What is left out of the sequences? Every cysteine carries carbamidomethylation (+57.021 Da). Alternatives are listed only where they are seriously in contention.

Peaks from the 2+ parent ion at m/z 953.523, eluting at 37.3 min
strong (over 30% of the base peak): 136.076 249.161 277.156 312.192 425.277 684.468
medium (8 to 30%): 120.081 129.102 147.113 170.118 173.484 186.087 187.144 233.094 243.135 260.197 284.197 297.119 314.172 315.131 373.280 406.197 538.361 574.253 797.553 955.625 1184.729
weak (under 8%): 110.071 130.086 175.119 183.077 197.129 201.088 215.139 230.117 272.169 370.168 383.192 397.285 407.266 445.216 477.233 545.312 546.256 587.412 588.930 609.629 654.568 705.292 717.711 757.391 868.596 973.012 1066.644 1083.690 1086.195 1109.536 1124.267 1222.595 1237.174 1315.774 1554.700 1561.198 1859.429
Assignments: 147.113 y1+; 260.197 y2+; 373.280 y3+; 587.412 y4+; 684.468 y5+; 797.553 y6+; 868.596 y7+; 955.625 y8+; 1083.690 y9+; 1184.729 y10+; 1315.774 y11+; 277.156 b2+; 406.197 b3+; 477.233 b4+; 1222.595 b11+; 129.102 y1-H2O+; 130.086 y1-NH3+; 1066.644 y9-NH3+; 574.253 b5-NH3+; 705.292 b6-NH3+; 249.161 a2+; 183.077 internal-EA-H2O; 186.087 internal-AN; 201.088 internal-EA; 215.139 internal-LE-CO; 230.117 internal-TQ; 233.094 internal-MT; 243.135 internal-LE; 284.197 internal-PK[hydroxyisobutyryl]-CO; 297.119 internal-EAN-H2O; 312.192 internal-PK[hydroxyisobutyryl]; 314.172 internal-LEA; 315.131 internal-EAN; 425.277 internal-LPK[hydroxyisobutyryl]; 538.361 internal-LPK[hydroxyisobutyryl]I; 136.076 Y immonium
Peptide: YLEANMTQSALPK[hydroxyisobutyryl]IIK
Match confidence: probable
Next best: none in contention
Formula: C86H144N20O26S
Intensity explained: 77%
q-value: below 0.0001
Order not shown by the fragments: Y1-L2

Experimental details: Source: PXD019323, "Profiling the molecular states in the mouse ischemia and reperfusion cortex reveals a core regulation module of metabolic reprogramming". The analysed material came from Mus musculus. Proteolytic enzyme: trypsin. Spectra were recorded on Q Exactive Plus using HCD fragmentation.